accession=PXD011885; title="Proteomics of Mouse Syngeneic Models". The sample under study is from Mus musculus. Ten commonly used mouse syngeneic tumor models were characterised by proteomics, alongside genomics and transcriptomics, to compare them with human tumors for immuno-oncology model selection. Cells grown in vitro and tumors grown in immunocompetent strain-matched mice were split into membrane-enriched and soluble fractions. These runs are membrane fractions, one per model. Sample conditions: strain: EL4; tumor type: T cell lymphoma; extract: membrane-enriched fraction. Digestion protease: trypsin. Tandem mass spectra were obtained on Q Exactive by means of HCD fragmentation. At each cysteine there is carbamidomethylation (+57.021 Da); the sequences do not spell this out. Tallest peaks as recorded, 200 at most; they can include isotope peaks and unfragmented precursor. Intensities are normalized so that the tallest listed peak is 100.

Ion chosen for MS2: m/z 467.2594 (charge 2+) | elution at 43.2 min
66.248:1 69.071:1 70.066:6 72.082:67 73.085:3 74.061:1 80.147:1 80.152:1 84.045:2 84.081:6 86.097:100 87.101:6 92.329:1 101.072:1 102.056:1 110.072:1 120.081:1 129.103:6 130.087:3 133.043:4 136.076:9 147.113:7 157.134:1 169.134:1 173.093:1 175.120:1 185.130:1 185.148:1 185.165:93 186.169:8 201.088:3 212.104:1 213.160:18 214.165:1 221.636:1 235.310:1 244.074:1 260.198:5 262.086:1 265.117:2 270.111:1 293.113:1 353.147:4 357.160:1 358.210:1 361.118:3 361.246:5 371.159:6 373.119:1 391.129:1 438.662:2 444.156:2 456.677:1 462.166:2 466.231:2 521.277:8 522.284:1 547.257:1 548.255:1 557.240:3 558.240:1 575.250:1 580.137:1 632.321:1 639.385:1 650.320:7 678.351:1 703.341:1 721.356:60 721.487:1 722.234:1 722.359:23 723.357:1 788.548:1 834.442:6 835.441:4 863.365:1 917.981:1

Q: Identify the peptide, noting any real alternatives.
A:
1) VIAECTLK - 99%

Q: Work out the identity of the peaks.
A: imm(L/I) (86.097), a2 (185.165), imm(V) (72.082), y6 (721.356), y6+i (722.359), b2 (213.160), a2+i (186.169), y4 (521.277), y5 (650.320), y1 (147.113), y7 (834.442), y1-H2O (129.103), imm(K-NH3) (84.081), imm(L/I)+i (87.101), y2 (260.198), y3 (361.246), imm(C(cam)) (133.043), y7+i (835.441), int. AEC (361.118), int. AE (201.088), imm(V)+i (73.085), y1-NH3 (130.087), imm(E-H2O) (84.045), int. AECT (462.166), int. IA-CO (157.134), int. CT (262.086), b2+i (214.165), imm(E) (102.056), y6-H2O (703.341), int. IA (185.130), y6+2i (723.357), y4+i (522.284), int. AE-CO (173.093), int. ECT-H2O (373.119), int. ECT (391.129), imm(T) (74.061), int. CT-H2O (244.074)

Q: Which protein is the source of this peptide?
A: Transcription factor 7 (Tcf7, Q00417), residues 322 to 329.

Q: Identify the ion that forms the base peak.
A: m/z 86.097 represents imm(L/I), namely the immonium ion of leucine or isoleucine.

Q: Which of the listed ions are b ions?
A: b2.

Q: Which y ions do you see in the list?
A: y1, y2, y3, y4, y5, y6 and y7.